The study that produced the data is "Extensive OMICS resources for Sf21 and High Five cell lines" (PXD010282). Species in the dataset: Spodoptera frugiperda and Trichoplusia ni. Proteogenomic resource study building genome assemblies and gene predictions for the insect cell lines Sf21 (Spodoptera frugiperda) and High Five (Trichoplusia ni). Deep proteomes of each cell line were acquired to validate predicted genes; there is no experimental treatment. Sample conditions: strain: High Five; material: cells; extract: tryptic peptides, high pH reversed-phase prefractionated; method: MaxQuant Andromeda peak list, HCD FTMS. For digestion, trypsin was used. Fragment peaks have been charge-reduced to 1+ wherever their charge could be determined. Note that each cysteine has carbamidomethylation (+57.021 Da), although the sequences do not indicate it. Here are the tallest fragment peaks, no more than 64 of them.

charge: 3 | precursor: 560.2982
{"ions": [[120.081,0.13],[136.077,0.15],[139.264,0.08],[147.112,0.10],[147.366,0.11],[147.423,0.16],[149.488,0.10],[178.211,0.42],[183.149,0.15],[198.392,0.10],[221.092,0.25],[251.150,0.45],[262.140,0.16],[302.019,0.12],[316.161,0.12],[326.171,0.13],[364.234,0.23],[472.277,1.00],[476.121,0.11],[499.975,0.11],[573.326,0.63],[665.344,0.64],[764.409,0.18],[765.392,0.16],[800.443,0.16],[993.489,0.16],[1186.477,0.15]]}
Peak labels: y1 at 147.112; y2 at 262.140; y4 at 472.277; y5 at 573.326; y8 at 800.443; b2 at 251.150; b3 at 364.234; b5 at 665.344; b6 at 764.409; b9 at 993.489; internal PID at 326.171
Rank 1: IHLWDVDGGLTPIDK
Probability correct: 0.99
Alternatives: none
Mods: none; Molecular formula: C77H119N19O23; Mass error: +0.1 ppm; Matched intensity: 61%; Cleavages seen: 10 of 14; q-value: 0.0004